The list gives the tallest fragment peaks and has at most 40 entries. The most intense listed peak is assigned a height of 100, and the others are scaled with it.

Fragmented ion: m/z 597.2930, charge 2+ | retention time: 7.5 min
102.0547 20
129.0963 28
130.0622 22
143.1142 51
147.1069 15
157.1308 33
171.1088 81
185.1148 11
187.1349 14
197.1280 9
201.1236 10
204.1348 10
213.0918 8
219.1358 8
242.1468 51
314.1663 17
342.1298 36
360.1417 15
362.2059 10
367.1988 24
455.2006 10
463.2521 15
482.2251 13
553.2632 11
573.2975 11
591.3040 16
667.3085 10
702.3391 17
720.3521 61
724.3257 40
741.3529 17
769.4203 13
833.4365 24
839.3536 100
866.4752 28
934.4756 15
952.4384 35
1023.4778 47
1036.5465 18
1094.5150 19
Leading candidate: VAAIDGNADYGK [0.99]
Modified residues: none
Molecular formula: C51H80N14O19
Theoretical neutral mass: 1192.5724 Da
Explained intensity: 31%
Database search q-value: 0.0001
Precursor neutral mass: 1192.571 Da
Order not shown by the fragments: G11-K12
Fragment assignments: 204.13 -> y2; 367.20 -> y3; 482.23 -> y4; 553.26 -> y5; 667.31 -> y6; 724.33 -> y7; 839.35 -> y8; 952.44 -> y9; 1023.48 -> y10; 1094.52 -> y11

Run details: The proteins had been digested by trypsin.